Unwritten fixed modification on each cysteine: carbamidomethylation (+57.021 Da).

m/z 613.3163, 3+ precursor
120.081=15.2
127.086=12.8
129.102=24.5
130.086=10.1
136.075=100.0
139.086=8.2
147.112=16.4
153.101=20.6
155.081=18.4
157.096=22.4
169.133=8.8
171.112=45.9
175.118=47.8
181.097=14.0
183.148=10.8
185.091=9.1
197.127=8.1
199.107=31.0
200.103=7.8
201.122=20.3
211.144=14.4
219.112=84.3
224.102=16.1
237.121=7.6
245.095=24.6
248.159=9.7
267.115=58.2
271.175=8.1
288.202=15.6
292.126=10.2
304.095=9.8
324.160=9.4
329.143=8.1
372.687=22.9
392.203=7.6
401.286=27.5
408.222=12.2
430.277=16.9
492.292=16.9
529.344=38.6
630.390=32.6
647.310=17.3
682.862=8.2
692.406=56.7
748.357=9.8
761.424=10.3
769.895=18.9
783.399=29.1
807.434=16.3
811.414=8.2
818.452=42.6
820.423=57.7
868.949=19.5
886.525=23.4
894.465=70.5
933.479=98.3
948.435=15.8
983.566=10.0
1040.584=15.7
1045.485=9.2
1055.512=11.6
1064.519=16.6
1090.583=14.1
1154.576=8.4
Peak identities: y1 = 175.118, y2 = 288.202, y3 = 401.286, y4 = 529.344, y5 = 692.406, y6 = 807.434, y7 = 894.465, y9 = 1090.583, y12²⁺ = 769.895, y13²⁺ = 820.423, y14²⁺ = 868.949, b2 = 199.107, b6 = 748.357, y2-NH3 = 271.175, y13-H2O²⁺ = 811.414, b2-H2O = 181.097, a2 = 171.112, internal-PV-CO = 169.133, internal-PV = 197.127, internal-YQ = 292.126, internal-PTYRE = 647.310, Imm-Y = 136.075
Peptide: TPTYREPVSDYQILR
Certainty: 99%
Not ruled out: none in contention
Mods: none
Intensity explained: 43%
Backbone bonds with an ion: 11 of 14
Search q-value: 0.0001
Protein: Transcription initiation factor TFIID subunit 8 (Taf8, Q9EQH4)
Taxon: Mus musculus
Stretches of unproven order: Y4-E6, P7-V8

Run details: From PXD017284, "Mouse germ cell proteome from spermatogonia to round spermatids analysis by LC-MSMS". Sample from Mus musculus. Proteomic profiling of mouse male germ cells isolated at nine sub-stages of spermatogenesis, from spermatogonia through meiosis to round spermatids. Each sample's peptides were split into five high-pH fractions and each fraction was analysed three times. Recorded for this sample: material: male germ cells; fraction: fraction 3. The enzyme used for digestion was trypsin. The instrument was Q Exactive HF, and the fragmentation method was HCD.